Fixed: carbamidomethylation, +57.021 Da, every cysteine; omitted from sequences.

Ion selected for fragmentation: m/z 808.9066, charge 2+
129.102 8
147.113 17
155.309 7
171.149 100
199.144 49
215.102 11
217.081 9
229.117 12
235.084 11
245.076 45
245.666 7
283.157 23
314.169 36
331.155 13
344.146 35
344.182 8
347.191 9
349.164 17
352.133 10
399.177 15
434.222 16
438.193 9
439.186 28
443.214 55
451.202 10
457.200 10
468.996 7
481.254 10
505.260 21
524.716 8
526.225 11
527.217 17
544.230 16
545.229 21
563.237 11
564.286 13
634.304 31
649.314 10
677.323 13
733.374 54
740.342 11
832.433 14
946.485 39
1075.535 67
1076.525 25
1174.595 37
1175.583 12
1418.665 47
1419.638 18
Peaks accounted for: {"129.102": "y1-H2O+", "147.113": "y1+", "171.149": "a2+", "199.144": "b2+", "215.102": "internal VD", "217.081": "internal DE-CO", "229.117": "internal EV", "245.076": "internal DE", "314.169": "b3+", "344.146": "internal VDE", "347.191": "y3+", "434.222": "y4+", "443.214": "b4+", "505.260": "y5+", "634.304": "y6+", "733.374": "y7+", "832.433": "y8+", "946.485": "y9+", "1075.535": "y10+", "1174.595": "y11+", "1418.665": "y13+"}
ID: VVDEVENVVEASAEK
Chance of being right: 99%
Molecular formula: C68H113N17O28; Error: +2.8 ppm; Explained intensity: 66%; Backbone bonds with an ion: 12 of 14; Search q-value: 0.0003; Precursor neutral mass: 1615.799 Da; Order not fixed by the main ion series: A13-E14

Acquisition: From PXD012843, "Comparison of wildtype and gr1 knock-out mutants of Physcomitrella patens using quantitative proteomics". The sample was prepared from Physcomitrium patens. Recorded for this sample: material: protonema; treatment: high light; time: 1 h; mixed genotypes: wild type background (plastid roGFP2 sensor line) and gr1 knockout. The peptides come from proteins digested with trypsin. The spectra come from Q Exactive, and fragmentation was by HCD.